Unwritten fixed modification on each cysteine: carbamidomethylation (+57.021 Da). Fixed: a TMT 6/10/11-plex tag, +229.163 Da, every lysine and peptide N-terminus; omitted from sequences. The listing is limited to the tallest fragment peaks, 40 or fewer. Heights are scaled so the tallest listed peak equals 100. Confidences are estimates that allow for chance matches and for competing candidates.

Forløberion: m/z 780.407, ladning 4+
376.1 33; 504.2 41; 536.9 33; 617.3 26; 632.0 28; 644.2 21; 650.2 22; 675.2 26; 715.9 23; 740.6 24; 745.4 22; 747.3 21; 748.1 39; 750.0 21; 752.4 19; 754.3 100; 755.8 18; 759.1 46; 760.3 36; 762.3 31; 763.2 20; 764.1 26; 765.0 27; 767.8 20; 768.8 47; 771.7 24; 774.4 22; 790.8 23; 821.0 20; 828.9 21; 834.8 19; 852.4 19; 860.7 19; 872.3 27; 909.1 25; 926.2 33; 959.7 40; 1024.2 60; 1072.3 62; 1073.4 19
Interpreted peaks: 376.1 y1, 504.2 y2, 617.3 y3, 748.1 y4, 632.0 y9^2, 926.2 y14^2, 1024.2 y16^2, 821.0 b13^2, 1072.3 b8 or b18^2
Leading candidate: LTSDPTDIPVVCLESDN(deam)GNIMIQK
Estimated confidence: moderate
Competing matches: LTSDPTDIPVVCLESDNGN(deam)IMIQK (very weak)
Same sequence; the site is what is uncertain.
From protein: Ragulator complex protein LAMTOR5 (Lamtor5, Q9D1L9)
Location: 55-78

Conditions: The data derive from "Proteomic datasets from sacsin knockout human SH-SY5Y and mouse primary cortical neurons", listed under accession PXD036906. The sample comes from Mus musculus. Peptides were produced with trypsin as the protease. Precursor fragmentation: CID. Fragments were measured at unit resolution, so match them within 0.5 m/z.